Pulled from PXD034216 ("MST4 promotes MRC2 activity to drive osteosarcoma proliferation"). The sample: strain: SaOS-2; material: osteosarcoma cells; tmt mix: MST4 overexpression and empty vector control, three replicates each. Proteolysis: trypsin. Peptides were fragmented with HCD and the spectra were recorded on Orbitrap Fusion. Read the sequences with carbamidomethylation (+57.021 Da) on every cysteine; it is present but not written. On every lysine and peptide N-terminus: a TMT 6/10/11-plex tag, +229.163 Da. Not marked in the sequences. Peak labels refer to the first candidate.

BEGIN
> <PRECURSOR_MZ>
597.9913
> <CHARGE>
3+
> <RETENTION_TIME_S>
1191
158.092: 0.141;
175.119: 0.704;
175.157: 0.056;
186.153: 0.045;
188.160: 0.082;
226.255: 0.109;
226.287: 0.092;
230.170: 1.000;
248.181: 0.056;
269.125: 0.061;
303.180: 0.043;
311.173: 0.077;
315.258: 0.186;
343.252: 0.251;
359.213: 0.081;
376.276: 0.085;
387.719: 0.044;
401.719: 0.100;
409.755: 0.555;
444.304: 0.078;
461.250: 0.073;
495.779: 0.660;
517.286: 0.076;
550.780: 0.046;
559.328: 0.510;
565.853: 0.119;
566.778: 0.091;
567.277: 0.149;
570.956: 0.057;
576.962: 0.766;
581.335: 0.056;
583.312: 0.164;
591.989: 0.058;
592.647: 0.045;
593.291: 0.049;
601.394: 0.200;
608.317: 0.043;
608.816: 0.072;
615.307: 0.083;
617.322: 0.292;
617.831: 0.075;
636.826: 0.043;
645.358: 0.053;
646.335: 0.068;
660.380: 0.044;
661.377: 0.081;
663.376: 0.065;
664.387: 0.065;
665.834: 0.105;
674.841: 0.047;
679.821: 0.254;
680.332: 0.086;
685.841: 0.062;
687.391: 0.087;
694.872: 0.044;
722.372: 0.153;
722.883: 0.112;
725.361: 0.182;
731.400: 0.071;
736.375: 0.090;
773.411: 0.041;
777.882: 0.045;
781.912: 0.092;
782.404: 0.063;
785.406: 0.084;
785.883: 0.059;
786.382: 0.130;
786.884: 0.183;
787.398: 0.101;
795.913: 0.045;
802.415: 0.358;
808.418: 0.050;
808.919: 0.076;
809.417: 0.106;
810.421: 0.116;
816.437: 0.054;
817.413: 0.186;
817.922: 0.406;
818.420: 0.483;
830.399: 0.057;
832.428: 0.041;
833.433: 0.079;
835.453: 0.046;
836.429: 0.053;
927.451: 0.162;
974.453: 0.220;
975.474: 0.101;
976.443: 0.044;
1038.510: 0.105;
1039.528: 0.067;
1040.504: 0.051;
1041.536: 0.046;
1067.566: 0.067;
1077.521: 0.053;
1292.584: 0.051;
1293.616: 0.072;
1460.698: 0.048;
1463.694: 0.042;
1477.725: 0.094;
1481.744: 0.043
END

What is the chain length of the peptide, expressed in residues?
12 residues.

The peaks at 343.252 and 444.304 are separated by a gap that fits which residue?
gap=101.052; residue=threonine (T); residue mass=101.048

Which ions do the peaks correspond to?
* 175.119 = y1 +R
* 303.180 = y2 +Q
* 461.250 = y4 +GT
* 409.755 = y5++ +K
* 495.779 = y7++ +GD
* 617.322 = y9++ +QD
* 674.841 = y10++ +D
* 725.361 = y11++ +T
* 343.252 = b1 +I
* 444.304 = b2 +T
* 559.328 = b3 +D
* 687.391 = b4 +Q
* 802.415 = b5 +D
* 974.453 = b7 +GD
* 694.872 = b9++ +KG
* 809.417 = b11++ +TQ
* 158.092 = y1-NH3
* 608.317 = y9-H2O++
* 608.816 = y9-NH3++
* 665.834 = y10-H2O++
* 315.258 = a1
* 591.989 = p-H2O+++
* 230.170 = tag ion

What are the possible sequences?
  ITDQDGDKGTQR	99%

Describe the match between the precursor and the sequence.
Referenced to the computed m/z of 597.9916, the error is -0.4 ppm.

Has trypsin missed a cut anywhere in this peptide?
Yes, 1; the enzyme did not cut after K8.